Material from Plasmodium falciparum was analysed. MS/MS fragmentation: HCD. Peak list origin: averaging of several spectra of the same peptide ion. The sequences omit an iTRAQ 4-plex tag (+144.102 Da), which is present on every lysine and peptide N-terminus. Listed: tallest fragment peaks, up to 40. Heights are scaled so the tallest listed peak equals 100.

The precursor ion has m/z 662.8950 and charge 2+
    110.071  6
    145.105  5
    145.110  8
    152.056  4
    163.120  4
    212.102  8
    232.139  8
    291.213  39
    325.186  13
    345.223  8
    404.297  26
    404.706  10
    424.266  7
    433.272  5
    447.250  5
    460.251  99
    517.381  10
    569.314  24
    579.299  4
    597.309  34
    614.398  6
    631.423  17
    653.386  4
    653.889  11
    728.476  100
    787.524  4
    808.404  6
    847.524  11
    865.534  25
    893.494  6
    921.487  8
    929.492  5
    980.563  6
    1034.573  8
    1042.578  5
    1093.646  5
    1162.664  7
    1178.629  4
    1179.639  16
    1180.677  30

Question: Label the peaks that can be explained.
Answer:
291.213: y1
404.297: y2
517.381: y3
631.423: y4
728.476: y5
865.534: y6
433.272: y6^2
980.563: y7
1093.646: y8
232.139: b1
345.223: b2
460.251: b3
597.309: b4
808.404: b6
404.706: b6^2
921.487: b7
1034.573: b8
614.398: y4-17
579.299: b4-18
569.314: a4
893.494: a7
653.889: precursor-18^2
212.102: int. PN
325.186: int. PNI
110.071: Imm-H
145.110: whole tag

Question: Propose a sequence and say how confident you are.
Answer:
#1 SLDHPNIIK | 99%

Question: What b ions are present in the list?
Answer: b1, b2, b3, b4, b6, b7 and b8.